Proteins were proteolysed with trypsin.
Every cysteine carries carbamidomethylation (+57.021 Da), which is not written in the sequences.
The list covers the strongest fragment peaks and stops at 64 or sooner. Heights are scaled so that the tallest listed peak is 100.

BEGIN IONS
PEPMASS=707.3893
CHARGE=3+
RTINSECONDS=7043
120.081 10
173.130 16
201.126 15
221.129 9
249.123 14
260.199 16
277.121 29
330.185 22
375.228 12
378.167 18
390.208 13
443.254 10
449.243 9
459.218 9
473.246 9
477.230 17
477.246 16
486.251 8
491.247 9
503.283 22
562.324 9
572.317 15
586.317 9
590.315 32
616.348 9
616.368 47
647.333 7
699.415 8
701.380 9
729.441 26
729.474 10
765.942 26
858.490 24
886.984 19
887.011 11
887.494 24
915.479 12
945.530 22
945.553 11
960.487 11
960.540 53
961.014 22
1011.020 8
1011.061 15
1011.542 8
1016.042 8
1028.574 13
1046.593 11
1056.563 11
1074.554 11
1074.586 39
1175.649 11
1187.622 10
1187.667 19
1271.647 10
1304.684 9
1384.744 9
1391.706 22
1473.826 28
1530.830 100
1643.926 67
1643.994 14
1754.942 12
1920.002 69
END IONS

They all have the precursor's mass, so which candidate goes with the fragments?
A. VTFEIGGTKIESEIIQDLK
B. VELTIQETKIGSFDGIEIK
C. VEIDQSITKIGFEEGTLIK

A, sequence VTFEIGGTKIESEIIQDLK. Match counts for b and y ions: 22 for A, 3 for B and 2 for C.

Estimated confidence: firm, 99%
Peak labels:
260.20	y2
375.23	y3
503.28	y4
616.37	y5
729.44	y6
858.49	y7
945.53	y8
1074.55	y9
1187.67	y10
1473.83	y13
1530.83	y14
1643.93	y15
886.98	y16(2+)
1920.00	y17
1011.06	y18(2+)
201.13	b2
477.23	b4
590.32	b5
647.33	b6
1046.59	b10
1175.65	b11
1391.71	b13
486.25	y4-NH3
1056.56	y9-H2O
1754.94	y16-H2O
330.19	b3-H2O
459.22	b4-H2O
572.32	b5-H2O
915.48	b9-H2O
1028.57	b10-H2O
173.13	a2
449.24	a4
562.32	a5
701.38	p-H2O(3+)
221.13	internal TF-CO
249.12	internal TF
277.12	internal FE
378.17	internal TFE
443.25	internal SEII
120.08	immonium F
887.49	y16(2+) iso1